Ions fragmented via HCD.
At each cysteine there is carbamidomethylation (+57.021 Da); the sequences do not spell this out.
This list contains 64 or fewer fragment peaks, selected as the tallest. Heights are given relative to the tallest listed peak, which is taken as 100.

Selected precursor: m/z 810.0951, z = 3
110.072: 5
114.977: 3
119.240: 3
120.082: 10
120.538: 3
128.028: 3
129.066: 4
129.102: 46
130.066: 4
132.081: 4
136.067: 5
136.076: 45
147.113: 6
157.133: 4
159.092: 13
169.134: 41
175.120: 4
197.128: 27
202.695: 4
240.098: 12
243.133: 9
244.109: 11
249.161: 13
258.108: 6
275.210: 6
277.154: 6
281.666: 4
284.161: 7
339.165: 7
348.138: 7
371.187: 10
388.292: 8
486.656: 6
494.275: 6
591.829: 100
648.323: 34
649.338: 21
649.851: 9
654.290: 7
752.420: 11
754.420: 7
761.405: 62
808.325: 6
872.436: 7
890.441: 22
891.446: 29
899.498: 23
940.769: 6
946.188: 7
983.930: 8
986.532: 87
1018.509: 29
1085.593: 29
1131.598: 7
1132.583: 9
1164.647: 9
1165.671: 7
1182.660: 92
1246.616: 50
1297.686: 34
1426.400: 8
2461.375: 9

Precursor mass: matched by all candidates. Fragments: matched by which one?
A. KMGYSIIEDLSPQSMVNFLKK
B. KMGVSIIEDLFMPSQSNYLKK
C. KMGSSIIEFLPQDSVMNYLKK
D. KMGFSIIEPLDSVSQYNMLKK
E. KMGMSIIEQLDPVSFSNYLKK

(E)

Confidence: 99%
What each peak is:
y1: 147.113
y2: 275.210
y3: 388.292
y6: 752.420
y7: 899.498
y8: 986.532
y9: 1085.593
y10: 1182.660
y10²⁺: 591.829
y11: 1297.686
y11²⁺: 649.338
b6: 648.323
b7: 761.405
b8: 890.441
b9: 1018.509
b10: 1131.598
b11: 1246.616
y1-H2O: 129.102
y10-H2O: 1164.647
b8-H2O: 872.436
b20-H2O²⁺: 1132.583
int PV-CO: 169.134
int PV: 197.128
int EQ-H2O: 240.098
int IE: 243.133
int YL-CO: 249.161
int EQ: 258.108
int YL: 277.154
int PVS: 284.161
imm. F: 120.082
imm. Y: 136.076